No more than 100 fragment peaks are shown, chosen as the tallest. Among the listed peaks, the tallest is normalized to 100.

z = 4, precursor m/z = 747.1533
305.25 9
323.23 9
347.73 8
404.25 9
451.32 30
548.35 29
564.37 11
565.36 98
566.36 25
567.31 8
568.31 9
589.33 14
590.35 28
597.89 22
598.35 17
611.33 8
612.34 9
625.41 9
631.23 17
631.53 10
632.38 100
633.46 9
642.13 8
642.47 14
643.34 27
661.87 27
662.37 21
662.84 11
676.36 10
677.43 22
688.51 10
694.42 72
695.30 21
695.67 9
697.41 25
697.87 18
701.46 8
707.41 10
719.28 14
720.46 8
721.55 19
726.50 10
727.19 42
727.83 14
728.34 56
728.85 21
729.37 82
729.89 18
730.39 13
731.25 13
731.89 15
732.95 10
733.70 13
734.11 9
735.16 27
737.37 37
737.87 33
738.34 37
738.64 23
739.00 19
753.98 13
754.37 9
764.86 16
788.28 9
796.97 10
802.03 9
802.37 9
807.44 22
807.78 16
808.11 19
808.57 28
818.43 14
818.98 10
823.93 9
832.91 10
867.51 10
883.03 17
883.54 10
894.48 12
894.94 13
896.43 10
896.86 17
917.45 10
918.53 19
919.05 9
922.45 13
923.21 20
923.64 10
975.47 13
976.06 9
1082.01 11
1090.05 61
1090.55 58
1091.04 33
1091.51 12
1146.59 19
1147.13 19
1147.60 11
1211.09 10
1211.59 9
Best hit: LASYLDK[iTRAQ8plex]VQALEEANNDLENK[iTRAQ8plex] - 99%
Mods: an iTRAQ 8-plex tag on K7 and an iTRAQ 8-plex tag on K21
Molecular formula: C116[13C]14H213N33[15N]2O44
Calculated mass: 2984.5916 Da
Cleavages seen: 12 of 20
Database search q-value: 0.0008
Protein: Keratin, type I cytoskeletal 9 (KRT9, P35527)
Location: 164-184
Observed mass: 2984.584 Da
Peak identities:
565.36 → y2
694.42 → y3
1090.05 → b17++
451.32 → y1
661.87 → b9++
566.36 → y2 13C
697.41 → b10++
677.43 → y3-NH3
597.89 → b8++
807.44 → y4
695.30 → y3 13C
918.53 → b14++
1146.59 → b18++
883.03 → b13++
818.43 → b12++
753.98 → b11++
922.45 → y5
796.97 → y11++
896.43 → y13++

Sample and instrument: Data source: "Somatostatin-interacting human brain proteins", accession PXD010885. Sample from Homo sapiens. The sample: material: brain frontal lobe extract; clinical group: non-dementia postmortem; extract: streptavidin affinity capture eluate with biotinylated somatostatin peptide baits; mixed baits: SST28, SST14, SST14Δ7–10 control. For digestion, trypsin was used. The measurements used Orbitrap Fusion ETD as the mass spectrometer and CID for fragmentation. Fragment tolerance: 0.5 m/z.